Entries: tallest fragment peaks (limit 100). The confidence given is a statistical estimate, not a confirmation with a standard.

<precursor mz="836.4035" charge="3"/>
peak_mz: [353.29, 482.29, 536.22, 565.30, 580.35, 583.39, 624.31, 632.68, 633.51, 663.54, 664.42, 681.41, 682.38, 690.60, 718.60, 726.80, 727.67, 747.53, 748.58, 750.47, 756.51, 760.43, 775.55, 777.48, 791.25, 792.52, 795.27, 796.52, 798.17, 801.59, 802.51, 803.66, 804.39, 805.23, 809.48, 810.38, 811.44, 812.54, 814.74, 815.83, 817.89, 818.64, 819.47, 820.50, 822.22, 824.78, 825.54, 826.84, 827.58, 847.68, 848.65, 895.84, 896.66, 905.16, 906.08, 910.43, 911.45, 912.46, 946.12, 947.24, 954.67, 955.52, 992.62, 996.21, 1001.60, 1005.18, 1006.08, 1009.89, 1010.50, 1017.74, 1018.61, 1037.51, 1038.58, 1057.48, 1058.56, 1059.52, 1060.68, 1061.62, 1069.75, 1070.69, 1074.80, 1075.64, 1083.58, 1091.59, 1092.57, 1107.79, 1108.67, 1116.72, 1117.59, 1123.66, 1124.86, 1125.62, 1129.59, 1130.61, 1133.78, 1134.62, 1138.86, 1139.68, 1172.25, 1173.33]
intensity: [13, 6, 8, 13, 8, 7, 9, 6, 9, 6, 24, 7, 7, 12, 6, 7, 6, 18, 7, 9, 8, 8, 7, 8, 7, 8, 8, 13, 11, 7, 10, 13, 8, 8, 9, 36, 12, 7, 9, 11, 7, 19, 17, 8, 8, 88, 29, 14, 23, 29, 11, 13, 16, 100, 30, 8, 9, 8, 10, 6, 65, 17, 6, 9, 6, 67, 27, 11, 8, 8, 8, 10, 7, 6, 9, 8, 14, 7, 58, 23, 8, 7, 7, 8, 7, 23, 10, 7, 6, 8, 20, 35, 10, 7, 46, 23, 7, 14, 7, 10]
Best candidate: QLQETVDSLNDQVEMLKMEEK, 0.99
Mods: none | Monoisotopic mass: 2506.1931 Da | Precursor mass error: -1.8 ppm | Share of listed intensity explained: 31% | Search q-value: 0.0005
Interpreted peaks: y4 (536.22), y5 (664.42), y11^2 (690.60), y12^2 (747.53), y6-NH3 (760.43), y6 (777.48), y14^2 (847.68), y15^2 (905.16), y16^2 (954.67), y17^2 (1005.18), y8 (1037.51), y8+i (1038.58), y18^2 (1069.75), b19^2 (1116.72), y19^2 (1133.78)

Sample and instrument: The specimen is from Magallana gigas. Sample conditions: material: gill mitochondria; extract: phosphoprotein-enriched mitochondrial proteins. The peptides result from digestion with trypsin. Low-resolution MS/MS; allow 0.5 m/z on fragment masses.